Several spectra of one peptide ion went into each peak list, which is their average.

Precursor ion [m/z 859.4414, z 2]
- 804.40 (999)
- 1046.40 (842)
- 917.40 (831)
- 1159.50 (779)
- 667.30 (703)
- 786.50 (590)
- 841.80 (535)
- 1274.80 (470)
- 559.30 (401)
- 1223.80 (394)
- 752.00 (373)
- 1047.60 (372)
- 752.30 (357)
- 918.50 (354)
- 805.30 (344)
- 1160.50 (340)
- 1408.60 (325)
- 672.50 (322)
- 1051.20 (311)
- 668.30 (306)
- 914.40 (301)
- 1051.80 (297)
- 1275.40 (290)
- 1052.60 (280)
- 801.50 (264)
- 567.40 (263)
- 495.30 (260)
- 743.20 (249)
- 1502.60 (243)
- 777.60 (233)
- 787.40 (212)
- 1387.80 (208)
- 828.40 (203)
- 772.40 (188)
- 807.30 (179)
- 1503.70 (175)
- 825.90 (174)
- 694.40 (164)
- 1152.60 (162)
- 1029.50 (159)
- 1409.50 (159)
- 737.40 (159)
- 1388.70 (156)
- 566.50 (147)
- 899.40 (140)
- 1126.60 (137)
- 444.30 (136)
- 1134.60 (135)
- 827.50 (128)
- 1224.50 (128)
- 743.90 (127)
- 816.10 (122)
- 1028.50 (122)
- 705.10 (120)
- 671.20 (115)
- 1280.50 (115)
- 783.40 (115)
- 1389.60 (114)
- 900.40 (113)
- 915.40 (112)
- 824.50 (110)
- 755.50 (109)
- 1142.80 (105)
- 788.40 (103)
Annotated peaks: 495.30 is y4; 566.50 is y5; 667.30 is y6; 804.40 is y7; 917.40 is y8; 1046.40 is y9; 1159.50 is y10; 1274.80 is y11; 1387.80 is y12; 694.40 is y12++; 1502.60 is y13; 752.00 is y13++; 816.10 is y14++; 444.30 is b4; 559.30 is b5; 672.50 is b6; 801.50 is b7; 914.40 is b8; 1152.60 is b10; 1223.80 is b11; 1280.50 is b12; 1408.60 is b13; 786.50 is b14++; 899.40 is y8-H2O; 1028.50 is y9-H2O; 1029.50 is y9-NH3; 783.40 is b7-H2O; 1134.60 is b10-H2O; 668.30 is y6 iso1; 805.30 is y7 iso1; 915.40 is b8 iso1; 918.50 is y8 iso1; 1047.60 is y9 iso1; 1160.50 is y10 iso1; 1388.70 is y12 iso1; 1409.50 is b13 iso1; 1503.70 is y13 iso1
Rank 1: SKDIDIELHTAGQYK, high, 99%
PTMs: none
Calculated monoisotopic mass: 1716.8683 Da
Explained intensity: 69%
Bonds covered: 14 of 14
Source protein: Probable protease SohB (sohB, P0AG14)
Protein positions: 216-230
Order not shown by the fragments: none

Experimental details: organism=Escherichia coli. Fragment ions were generated by CID. Fragment masses are of low resolution, good to about 0.5 m/z.